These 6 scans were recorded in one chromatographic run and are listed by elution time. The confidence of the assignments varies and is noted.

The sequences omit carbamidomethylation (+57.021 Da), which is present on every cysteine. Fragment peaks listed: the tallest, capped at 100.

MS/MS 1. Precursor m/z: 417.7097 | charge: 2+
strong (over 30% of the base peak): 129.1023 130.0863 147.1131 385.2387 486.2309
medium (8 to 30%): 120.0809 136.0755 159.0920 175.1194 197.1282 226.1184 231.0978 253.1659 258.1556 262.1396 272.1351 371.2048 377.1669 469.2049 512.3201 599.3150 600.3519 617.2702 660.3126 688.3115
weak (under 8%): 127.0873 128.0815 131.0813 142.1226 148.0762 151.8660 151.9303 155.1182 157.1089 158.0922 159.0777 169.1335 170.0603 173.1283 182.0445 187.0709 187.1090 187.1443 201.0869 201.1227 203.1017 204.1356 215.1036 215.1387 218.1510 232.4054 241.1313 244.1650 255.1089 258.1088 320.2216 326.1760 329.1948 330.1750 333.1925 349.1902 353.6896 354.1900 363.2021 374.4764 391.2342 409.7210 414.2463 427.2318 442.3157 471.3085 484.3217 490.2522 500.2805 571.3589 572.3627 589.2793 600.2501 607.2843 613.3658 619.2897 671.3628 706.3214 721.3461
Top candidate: not identified

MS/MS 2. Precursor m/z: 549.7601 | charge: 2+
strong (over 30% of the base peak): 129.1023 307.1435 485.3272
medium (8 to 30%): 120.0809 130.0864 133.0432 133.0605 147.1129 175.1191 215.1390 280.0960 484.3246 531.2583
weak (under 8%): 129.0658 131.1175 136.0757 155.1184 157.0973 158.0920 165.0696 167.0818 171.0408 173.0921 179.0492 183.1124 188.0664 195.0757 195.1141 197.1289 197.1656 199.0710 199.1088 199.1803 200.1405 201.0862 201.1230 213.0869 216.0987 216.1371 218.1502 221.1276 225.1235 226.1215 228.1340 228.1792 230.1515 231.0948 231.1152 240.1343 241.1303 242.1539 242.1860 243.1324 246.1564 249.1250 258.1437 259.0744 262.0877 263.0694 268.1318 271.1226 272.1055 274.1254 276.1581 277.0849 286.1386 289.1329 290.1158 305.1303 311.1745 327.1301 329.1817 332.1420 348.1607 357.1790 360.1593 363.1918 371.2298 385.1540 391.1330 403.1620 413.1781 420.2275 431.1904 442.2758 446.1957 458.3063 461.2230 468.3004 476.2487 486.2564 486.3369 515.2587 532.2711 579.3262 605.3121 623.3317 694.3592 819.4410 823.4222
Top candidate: unassigned

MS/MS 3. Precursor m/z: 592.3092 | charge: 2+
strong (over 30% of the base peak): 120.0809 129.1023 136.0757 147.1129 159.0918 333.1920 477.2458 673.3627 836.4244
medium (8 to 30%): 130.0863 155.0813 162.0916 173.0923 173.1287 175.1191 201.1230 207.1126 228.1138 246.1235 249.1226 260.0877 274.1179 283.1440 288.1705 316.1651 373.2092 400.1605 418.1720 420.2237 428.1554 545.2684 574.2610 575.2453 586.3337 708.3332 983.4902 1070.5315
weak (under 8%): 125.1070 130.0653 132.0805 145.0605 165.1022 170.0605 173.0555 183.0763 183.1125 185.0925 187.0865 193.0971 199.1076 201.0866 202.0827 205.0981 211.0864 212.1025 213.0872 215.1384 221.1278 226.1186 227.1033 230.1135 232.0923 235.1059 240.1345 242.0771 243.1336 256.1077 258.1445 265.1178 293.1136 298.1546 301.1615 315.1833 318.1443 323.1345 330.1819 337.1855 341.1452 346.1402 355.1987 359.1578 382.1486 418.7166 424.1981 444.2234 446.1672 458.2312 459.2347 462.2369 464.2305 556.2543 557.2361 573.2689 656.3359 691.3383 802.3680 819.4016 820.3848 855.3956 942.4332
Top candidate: LSFYSGRPEK
How sure: almost certain, 98%
Peak assignments: 120.08: immonium F, 136.08: immonium Y, 129.10: y1-18, 147.11: y1, 673.36: y6, 836.42: y7, 130.09: y1-17, 173.13: a2, 983.49: y8, 1070.53: y9, 201.12: b2, 586.33: y5, 373.21: y3, 330.18: b3-18, 301.16: int(SGR), 183.11: b2-18, 418.72: y7(2+), 258.14: y2-18, 819.40: y7-17, 656.34: y6-17, 337.19: y6(2+), 355.20: y3-18

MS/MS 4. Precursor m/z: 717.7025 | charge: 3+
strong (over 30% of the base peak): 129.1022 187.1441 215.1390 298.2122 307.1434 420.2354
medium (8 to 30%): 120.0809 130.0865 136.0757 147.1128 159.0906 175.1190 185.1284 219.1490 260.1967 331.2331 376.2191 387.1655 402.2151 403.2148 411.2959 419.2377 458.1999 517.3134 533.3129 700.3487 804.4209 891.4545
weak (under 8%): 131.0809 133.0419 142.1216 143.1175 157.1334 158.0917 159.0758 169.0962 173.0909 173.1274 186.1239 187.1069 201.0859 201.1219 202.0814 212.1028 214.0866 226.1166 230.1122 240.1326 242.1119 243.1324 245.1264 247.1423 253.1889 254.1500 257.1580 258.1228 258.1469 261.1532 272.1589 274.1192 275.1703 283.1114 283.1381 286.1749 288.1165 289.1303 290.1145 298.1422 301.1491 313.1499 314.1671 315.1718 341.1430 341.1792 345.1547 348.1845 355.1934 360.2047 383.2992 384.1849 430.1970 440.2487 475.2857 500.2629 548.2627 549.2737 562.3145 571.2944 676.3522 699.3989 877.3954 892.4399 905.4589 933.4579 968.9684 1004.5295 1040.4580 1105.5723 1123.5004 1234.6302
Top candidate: unidentified

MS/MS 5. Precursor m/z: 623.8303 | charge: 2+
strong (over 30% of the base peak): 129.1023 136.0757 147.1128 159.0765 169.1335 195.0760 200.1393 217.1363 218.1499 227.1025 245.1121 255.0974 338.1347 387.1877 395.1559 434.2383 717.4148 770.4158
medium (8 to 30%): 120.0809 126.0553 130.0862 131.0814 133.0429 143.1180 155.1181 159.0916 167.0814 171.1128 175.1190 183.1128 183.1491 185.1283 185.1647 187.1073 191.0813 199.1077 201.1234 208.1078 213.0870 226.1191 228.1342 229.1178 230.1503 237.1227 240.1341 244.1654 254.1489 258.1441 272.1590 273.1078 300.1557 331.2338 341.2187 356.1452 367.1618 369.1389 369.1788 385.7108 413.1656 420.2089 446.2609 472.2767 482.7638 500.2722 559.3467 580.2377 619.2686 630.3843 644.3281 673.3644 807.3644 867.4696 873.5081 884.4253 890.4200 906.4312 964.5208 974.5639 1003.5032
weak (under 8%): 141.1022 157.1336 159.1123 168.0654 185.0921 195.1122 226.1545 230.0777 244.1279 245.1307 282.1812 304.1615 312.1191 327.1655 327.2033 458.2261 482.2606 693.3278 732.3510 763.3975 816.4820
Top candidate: NLLVNICGSEK
How sure: highly likely, 85%
Peak assignments: 129.10: y1-18, 200.14: a2, 147.11: y1, 130.09: y1-17, 228.13: b2, 341.22: b3, 580.24: y5, 258.14: y2-18, 807.36: y7, 906.43: y8, 420.21: y4, 133.04: immonium C(cam), 693.33: y6
Probably mixed in: AVLPPPGGDVIGR/2 at m/z 624.36, with 171.11: b2, 175.12: y1, 673.36: y7, 770.42: y8, 867.47: y9, 964.52: y10

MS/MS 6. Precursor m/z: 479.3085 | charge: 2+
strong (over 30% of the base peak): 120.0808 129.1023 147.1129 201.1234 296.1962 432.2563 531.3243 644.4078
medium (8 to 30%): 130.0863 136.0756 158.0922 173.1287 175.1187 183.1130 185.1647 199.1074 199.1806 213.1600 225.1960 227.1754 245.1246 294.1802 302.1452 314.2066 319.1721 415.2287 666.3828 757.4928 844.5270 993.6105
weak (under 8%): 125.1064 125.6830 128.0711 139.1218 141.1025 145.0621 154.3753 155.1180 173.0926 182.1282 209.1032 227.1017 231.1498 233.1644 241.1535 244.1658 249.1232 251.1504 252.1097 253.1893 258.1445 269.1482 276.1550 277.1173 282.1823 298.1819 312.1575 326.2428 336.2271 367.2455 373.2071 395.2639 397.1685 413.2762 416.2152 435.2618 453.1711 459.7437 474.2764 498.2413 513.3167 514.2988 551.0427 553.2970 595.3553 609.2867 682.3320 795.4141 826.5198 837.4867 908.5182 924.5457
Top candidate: LSLLVLGSR
How sure: highly likely, 95%
Peak assignments: 531.32: y5, 432.26: y4, 644.41: y6, 296.20: b3-18, 201.12: b2, 844.53: y8, 173.13: a2, 175.12: y1, 757.49: y7, 319.17: y3, 199.18: int(LL-28), 314.21: b3, 183.11: b2-18, 213.16: int(LV), 302.15: y3-17, 185.16: int(LV-28), 415.23: y4-17, 227.18: int(LL), 245.12: y2-17, 158.09: y1-17, 258.14: int(LGS), 826.52: y8-18, 413.28: int(SLLV), 326.24: int(LLV), 513.32: y5-18, 514.30: y5-17, 145.06: int(GS)

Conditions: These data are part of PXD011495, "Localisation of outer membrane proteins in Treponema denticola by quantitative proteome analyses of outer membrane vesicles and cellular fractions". Sample source (organism): Treponema denticola ATCC 35405. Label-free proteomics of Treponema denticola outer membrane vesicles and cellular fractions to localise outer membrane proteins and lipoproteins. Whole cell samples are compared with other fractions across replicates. Sample conditions: strain: ATCC 35405. The sample was digested using trypsin. The mass spectrometer was Q Exactive.